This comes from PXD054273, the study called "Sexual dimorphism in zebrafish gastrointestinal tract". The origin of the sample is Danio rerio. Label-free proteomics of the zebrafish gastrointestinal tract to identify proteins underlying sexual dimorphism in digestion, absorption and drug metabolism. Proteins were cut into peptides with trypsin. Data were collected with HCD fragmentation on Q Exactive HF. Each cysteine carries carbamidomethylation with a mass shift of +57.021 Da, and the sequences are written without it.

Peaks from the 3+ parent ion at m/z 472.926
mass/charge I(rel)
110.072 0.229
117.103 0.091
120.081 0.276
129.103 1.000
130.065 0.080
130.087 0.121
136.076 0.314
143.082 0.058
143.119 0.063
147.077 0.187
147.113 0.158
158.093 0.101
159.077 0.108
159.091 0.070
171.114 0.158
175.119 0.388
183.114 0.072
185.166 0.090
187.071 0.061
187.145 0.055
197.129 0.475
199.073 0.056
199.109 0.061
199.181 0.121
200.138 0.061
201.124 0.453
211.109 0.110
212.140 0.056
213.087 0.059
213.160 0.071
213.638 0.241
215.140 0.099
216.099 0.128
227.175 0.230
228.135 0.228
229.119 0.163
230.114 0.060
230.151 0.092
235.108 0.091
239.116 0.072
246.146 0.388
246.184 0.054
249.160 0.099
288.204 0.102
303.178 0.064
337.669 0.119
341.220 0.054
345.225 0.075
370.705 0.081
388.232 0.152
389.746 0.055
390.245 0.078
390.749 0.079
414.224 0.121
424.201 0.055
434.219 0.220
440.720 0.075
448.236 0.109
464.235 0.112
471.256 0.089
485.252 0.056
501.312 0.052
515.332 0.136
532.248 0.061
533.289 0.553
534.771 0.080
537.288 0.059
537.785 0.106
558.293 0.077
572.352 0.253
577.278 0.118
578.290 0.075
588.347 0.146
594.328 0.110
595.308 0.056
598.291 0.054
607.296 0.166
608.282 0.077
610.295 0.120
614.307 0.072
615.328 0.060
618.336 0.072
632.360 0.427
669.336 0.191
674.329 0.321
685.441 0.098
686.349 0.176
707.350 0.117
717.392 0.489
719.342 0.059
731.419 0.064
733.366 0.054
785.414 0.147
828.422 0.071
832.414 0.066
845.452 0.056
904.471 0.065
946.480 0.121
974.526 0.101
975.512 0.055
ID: SQVKDQVVVMQR - secure
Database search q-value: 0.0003
Source protein: Fibrinogen alpha chain (fga, B8A5L6)
Residues whose order the peaks leave open: S1-Q2, V3-K4
Peak labels: y1-NH3 158.093 | y1 175.119 | b2-NH3 199.073 | b2 216.099 | y2 303.178 | y3 434.219 | y4 533.289 | b5 558.293 | y5-NH3 615.328 | y5 632.360 | b6 686.349 | y6 731.419 | b7 785.414 | y8 974.526